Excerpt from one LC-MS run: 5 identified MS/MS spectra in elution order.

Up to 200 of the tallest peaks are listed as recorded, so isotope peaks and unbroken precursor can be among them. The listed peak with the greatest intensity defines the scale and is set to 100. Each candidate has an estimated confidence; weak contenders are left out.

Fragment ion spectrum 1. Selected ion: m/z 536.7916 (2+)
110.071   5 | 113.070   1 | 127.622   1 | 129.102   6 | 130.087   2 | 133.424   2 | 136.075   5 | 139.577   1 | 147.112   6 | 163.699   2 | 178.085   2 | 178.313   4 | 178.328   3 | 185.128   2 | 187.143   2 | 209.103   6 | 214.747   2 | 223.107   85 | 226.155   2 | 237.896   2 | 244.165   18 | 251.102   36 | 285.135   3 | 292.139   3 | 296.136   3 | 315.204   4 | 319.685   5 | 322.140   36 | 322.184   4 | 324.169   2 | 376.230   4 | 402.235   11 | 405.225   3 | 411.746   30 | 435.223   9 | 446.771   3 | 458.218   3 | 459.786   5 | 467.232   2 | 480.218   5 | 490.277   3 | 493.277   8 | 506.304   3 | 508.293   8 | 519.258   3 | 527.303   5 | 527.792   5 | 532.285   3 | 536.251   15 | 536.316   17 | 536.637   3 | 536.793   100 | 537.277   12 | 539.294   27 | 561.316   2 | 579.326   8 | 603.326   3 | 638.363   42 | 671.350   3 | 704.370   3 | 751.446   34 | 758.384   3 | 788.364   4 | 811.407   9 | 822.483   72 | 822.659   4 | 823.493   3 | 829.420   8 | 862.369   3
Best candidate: SYALVHSAPK
Match confidence: 0.99
Elemental formula: C49H77N13O14
Matched intensity: 79%
Bonds covered: 9 of 9
Neutral mass: 1071.569 Da
Residues the ladder does not order: none
Fragment annotation:
110.07: imm H
129.10: y1-H2O
130.09: y1-NH3
136.08: imm Y
147.11: y1
185.13: AL internal
223.11: a2
226.16: y2-H2O
244.17: y2
251.10: b2
296.14: HSA internal
315.20: y3
319.69: y6^2
322.14: b3
324.17: VHS internal
376.23: y7^2
402.24: y4
411.75: y8^2
435.22: b4
493.28: y9^2
527.79: precursor-H2O^2
536.79: precursor^2
539.29: y5
638.36: y6
671.35: b6
751.45: y7
758.38: b7
811.41: b8-H2O
822.48: y8
823.49: y8 isotope
829.42: b8

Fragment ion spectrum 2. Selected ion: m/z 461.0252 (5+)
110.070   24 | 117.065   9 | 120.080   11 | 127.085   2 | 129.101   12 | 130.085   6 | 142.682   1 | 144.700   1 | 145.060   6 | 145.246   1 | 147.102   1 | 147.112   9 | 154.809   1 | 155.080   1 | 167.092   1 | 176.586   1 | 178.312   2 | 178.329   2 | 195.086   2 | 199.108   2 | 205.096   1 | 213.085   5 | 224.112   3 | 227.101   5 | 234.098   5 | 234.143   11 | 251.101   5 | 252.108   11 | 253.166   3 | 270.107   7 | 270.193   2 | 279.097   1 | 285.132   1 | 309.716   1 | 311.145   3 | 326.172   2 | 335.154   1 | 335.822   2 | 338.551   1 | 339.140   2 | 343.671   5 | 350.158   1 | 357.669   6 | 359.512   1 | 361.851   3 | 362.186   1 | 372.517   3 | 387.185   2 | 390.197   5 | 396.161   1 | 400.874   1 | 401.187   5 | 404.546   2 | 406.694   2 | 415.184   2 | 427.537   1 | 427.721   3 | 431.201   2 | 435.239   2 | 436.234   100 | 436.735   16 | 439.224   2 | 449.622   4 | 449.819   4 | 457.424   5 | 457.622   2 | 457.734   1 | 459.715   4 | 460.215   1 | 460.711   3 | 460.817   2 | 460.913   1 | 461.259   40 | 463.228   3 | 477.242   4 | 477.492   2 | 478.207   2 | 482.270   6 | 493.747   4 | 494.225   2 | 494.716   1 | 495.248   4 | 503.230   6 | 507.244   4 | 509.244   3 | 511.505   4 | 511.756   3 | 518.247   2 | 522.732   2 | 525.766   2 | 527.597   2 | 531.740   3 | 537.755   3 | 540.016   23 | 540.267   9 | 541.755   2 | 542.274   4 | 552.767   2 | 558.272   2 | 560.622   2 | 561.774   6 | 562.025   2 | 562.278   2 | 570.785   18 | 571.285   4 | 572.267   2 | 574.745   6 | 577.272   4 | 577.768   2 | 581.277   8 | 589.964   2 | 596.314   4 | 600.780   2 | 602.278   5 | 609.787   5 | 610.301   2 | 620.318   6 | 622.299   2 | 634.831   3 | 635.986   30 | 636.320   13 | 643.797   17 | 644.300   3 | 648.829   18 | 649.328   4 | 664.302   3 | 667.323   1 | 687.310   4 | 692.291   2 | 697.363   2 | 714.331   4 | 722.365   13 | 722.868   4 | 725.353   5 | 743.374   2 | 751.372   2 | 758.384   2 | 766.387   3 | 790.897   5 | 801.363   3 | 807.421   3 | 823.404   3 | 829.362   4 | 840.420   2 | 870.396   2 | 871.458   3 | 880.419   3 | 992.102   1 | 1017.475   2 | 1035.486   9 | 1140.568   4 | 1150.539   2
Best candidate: GSGGHPEVHFGVGPDIRPDNEK
Match confidence: 0.99
Elemental formula: C99H149N31O33
Matched intensity: 59%
Bonds covered: 16 of 21
Neutral mass: 2300.090 Da
Residues the ladder does not order: G3-H5, P6-E7, P18-D19, N20-E21
Fragment annotation:
110.07: imm H
117.07: a2
120.08: imm F
127.09: GP-CO internal
129.10: y1-H2O
130.09: y1-NH3
145.06: b2
147.11: y1
155.08: GP internal
167.09: GH-CO internal
195.09: GH internal
199.11: PE-CO internal
205.10: FG internal
213.09: PD internal
227.10: PE internal
252.11: GGH internal
270.11: GPD internal
270.19: IR internal
285.13: HF internal
326.17: PEV internal
335.82: b10^3
339.14: SGGH internal
361.85: y9^3
362.19: y9^3 isotope
390.20: y3
396.16: b5
427.72: y7-NH3^2
436.23: y7^2
436.74: y7^2 isotope
449.62: y21^5
449.82: y21^5 isotope
457.42: precursor-H2O^5
457.62: precursor-NH3^5
463.23: HPEV internal
482.27: PDIR internal
493.75: y8^2
494.23: b10-H2O^2
503.23: b10^2
522.73: b11-H2O^2
527.60: y14^3
531.74: b11^2
542.27: y9^2
560.62: y15^3
561.77: y10-H2O^2
562.28: y10-H2O^2 isotope
570.79: y10^2
571.29: y10^2 isotope
572.27: b12-H2O^2
581.28: b12^2
600.78: b13-H2O^2
602.28: y5
609.79: b13^2
620.32: y11^2
635.99: y17^3
636.32: y17^3 isotope
648.83: y12^2
649.33: y12^2 isotope
722.37: y13^2
722.87: y13^2 isotope
758.38: y6
790.90: y14^2
840.42: y15^2
871.46: y7
1140.57: y10

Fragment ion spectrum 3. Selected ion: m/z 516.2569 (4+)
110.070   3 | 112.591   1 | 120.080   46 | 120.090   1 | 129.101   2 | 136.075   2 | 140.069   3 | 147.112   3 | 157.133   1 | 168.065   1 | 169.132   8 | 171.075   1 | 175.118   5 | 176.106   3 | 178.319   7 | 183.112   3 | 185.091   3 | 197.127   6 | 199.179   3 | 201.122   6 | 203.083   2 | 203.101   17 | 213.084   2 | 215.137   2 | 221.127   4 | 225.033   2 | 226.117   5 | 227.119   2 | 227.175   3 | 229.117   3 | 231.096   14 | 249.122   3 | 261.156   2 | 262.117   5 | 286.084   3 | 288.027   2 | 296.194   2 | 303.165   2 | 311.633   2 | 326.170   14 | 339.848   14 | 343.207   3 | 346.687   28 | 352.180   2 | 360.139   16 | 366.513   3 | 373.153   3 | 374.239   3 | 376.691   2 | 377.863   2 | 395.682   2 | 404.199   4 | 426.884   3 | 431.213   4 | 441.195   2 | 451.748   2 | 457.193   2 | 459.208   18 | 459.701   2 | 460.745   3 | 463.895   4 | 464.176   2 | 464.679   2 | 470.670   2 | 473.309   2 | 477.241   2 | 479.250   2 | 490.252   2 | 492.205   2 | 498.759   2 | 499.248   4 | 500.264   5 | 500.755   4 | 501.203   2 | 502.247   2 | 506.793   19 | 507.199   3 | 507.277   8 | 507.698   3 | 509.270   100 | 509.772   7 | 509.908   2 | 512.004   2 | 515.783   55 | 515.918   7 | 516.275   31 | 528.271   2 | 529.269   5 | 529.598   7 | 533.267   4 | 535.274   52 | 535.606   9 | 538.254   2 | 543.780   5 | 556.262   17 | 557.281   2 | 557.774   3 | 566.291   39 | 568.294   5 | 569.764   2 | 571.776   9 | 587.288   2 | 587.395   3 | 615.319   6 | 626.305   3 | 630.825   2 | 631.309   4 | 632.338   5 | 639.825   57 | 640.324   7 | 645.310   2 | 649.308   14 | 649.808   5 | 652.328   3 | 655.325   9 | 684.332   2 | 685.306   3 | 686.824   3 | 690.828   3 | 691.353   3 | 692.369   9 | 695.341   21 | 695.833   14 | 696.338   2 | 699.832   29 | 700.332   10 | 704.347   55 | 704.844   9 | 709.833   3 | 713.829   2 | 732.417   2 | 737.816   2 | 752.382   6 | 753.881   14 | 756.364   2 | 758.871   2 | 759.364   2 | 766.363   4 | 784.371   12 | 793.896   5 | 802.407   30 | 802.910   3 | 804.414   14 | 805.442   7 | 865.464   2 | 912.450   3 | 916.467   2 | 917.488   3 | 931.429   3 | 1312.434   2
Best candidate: TEEVPVEFNPLDHSHRR
Match confidence: 0.99
Elemental formula: C89H136N28O29
Matched intensity: 63%
Bonds covered: 12 of 16
Neutral mass: 2060.998 Da
Residues the ladder does not order: T1-E2, H13-R16
Fragment annotation:
110.07: imm H
120.08: imm F
169.13: VP-CO internal
175.12: y1
197.13: VP internal
201.12: EV-CO internal
203.10: a2
213.08: b2-H2O
229.12: EV internal
231.10: b2
262.12: FN internal
296.19: VPV internal
326.17: EVP internal
339.85: y8^3
346.69: y5^2
360.14: b3
377.86: y9^3
404.20: y6^2
426.88: y10^3
431.21: a4
441.20: b4-H2O
459.21: b4
460.75: y7^2
500.26: y8-H2O^2
500.76: y8-NH3^2
509.27: y8^2
509.77: y8^2 isotope
512.00: precursor-NH3^4
535.27: y13^3
535.61: y13^3 isotope
538.25: b5-H2O
556.26: b5
557.28: y9-H2O^2
557.77: y9-NH3^2
566.29: y9^2
568.29: y14^3
630.83: y10-H2O^2
631.31: y10-NH3^2
639.83: y10^2
640.32: y10^2 isotope
655.33: b6
684.33: PVEFNP internal
692.37: y5
695.34: y11-H2O^2
695.83: y11-NH3^2
696.34: y11-NH3^2 isotope
704.35: y11^2
704.84: y11^2 isotope
753.88: y12^2
766.36: b7-H2O
784.37: b7
793.90: y13-NH3^2
802.41: y13^2
802.91: y13^2 isotope
916.47: y15^2

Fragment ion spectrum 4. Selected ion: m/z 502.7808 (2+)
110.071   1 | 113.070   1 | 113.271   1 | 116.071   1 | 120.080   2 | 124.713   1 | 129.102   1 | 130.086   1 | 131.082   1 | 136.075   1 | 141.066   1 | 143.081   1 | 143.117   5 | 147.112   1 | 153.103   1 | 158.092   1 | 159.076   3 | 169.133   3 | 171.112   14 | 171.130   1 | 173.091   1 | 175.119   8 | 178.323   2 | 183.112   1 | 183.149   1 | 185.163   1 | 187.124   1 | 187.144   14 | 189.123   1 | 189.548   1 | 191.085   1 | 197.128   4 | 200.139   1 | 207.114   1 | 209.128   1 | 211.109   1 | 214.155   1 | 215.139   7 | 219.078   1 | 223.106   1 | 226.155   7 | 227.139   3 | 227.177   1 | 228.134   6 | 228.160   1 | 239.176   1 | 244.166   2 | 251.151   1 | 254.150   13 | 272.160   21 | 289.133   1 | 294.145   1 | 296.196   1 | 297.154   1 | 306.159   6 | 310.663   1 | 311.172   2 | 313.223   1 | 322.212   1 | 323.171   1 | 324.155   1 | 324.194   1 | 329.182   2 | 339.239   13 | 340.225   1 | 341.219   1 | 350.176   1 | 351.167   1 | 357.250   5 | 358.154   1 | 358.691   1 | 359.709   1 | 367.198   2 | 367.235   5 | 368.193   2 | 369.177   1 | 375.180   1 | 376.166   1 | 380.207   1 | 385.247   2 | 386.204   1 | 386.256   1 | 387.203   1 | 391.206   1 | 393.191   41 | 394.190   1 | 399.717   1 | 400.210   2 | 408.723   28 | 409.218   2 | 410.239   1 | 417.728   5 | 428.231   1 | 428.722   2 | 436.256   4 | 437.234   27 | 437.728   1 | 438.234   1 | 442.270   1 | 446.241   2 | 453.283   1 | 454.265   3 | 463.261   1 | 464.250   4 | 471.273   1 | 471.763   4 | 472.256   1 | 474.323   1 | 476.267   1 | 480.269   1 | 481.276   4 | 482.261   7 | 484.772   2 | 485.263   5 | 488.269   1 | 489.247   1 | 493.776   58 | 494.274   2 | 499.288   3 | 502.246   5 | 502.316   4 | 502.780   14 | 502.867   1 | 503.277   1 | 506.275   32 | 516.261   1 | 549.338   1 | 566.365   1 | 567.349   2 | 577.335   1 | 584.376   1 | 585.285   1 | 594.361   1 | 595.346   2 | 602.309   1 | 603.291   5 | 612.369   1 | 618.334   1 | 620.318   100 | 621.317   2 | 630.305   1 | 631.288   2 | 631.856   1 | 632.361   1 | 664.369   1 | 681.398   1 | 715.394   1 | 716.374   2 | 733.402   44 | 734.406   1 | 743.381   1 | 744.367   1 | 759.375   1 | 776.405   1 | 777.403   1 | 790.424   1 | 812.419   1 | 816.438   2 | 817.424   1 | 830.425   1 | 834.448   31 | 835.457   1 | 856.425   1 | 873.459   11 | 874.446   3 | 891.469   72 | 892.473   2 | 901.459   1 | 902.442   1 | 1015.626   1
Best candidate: LGTLNLSMR
Match confidence: 0.99
Elemental formula: C42H77N13O13S
Matched intensity: 85%
Bonds covered: 8 of 8
Neutral mass: 1003.547 Da
Residues the ladder does not order: none
Fragment annotation:
131.08: GT-CO internal
141.07: GT-H2O internal
143.12: a2
153.10: b2-H2O
158.09: y1-NH3
159.08: GT internal
171.11: b2
175.12: y1
187.14: TL-CO internal
191.09: SM-CO internal
197.13: TL-H2O internal
200.14: LN-CO internal
215.14: TL internal
219.08: SM internal
228.13: LN internal
244.17: a3
254.15: b3-H2O
272.16: b3
289.13: y2-NH3
306.16: y2
310.66: y5^2
311.17: TLN-H2O internal
329.18: TLN internal
341.22: LNL internal
357.25: a4
358.69: y6-NH3^2
367.24: b4-H2O
375.18: y3-H2O
376.17: y3-NH3
385.25: b4
386.20: GTLN internal
393.19: y3
408.72: y7-H2O^2
409.22: y7-NH3^2
417.73: y7^2
437.23: y8-H2O^2
437.73: y8-NH3^2
438.23: y8-NH3^2 isotope
446.24: y8^2
481.28: b5-H2O
482.26: b5-NH3
488.27: y4-H2O
489.25: y4-NH3
493.78: precursor-H2O^2
494.27: precursor-H2O^2 isotope
499.29: b5
502.78: precursor^2
506.28: y4
584.38: a6
594.36: b6-H2O
595.35: b6-NH3
602.31: y5-H2O
603.29: y5-NH3
612.37: b6
620.32: y5
621.32: y5 isotope
681.40: b7-H2O
715.39: y6-H2O
716.37: y6-NH3
733.40: y6
734.41: y6 isotope
816.44: y7-H2O
817.42: y7-NH3
834.45: y7
835.46: y7 isotope
873.46: y8-H2O
874.45: y8-NH3
891.47: y8
892.47: y8 isotope

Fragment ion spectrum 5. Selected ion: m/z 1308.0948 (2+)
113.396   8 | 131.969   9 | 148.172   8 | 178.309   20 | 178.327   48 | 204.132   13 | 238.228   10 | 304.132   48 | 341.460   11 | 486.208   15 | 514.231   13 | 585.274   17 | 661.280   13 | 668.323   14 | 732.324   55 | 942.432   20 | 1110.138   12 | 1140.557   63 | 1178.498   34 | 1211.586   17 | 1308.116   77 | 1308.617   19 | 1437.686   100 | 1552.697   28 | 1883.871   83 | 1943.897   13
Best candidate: M(ox)GVVEEAPSFDPEAPSEEFTFVGK
Match confidence: 0.90
Elemental formula: C117H171N25O41S
Matched intensity: 65%
Bonds covered: 8 of 23
Neutral mass: 2614.175 Da
Residues the ladder does not order: M1-V3, V4-E6, P8-F10, P12-E13, P15-V22, G23-K24
Fragment annotation:
204.13: y2
304.13: b3
514.23: b5-H2O
661.28: b6
668.32: b7-CH4SO
732.32: b7
942.43: y17^2
1140.56: y10
1178.50: b11
1211.59: y11
1437.69: y13
1552.70: y14
1883.87: y17

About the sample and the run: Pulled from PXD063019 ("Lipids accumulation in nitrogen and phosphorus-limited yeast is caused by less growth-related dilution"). The study's record names Yarrowia lipolytica and Rhodotorula toruloides. Conditions of this sample: strain: IFO0880; material: cells; method: label-free data-dependent acquisition, Orbitrap Fusion Lumos. Protease for the digest: trypsin. MS/MS fragmentation: HCD.